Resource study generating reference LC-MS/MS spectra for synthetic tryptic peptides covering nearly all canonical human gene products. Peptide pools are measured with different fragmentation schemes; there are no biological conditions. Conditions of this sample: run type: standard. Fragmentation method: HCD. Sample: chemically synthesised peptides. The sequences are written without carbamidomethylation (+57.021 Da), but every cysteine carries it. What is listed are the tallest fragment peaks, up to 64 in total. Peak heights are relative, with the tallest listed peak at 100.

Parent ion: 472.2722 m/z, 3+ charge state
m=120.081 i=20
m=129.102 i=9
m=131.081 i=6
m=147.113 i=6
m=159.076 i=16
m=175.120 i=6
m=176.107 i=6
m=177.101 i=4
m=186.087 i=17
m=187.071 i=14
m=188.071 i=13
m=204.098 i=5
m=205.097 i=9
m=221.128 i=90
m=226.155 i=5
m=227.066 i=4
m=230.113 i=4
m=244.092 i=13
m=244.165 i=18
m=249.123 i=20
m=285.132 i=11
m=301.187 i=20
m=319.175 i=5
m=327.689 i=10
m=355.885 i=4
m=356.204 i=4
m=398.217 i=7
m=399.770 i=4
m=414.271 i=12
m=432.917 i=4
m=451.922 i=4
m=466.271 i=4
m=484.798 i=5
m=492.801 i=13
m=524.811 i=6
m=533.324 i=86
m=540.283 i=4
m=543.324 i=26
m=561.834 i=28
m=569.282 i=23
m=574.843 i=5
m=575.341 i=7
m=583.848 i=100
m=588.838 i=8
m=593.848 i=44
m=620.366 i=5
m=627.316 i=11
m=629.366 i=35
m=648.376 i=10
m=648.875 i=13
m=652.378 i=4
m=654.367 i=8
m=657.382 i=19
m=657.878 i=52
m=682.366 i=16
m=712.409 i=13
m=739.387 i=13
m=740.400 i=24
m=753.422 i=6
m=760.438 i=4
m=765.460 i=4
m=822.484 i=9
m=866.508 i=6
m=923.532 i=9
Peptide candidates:
1) TFTPGRELVLGPK - confident
Mods: none
Chemical formula: C65H107N17O18
Monoisotopic mass: 1413.7980 Da
Precursor mass error: -2.3 ppm
Order not fixed by the main ion series: G5-V9
Peak annotations:
120.081 → immonium F
129.102 → y1-H2O
147.113 → y1
221.128 → a2
226.155 → y2-H2O
244.165 → y2
249.123 → b2
301.187 → y3
355.885 → y10+++
414.271 → y4
466.271 → p-H2O+++
484.798 → y9++
524.811 → y10-NH3++
533.324 → y10++
574.843 → y11-H2O++
575.341 → y11-H2O++ M+1
583.848 → y11++
648.376 → y12-H2O++
648.875 → y12-H2O++ M+1
652.378 → internal PGRELV
657.382 → y12++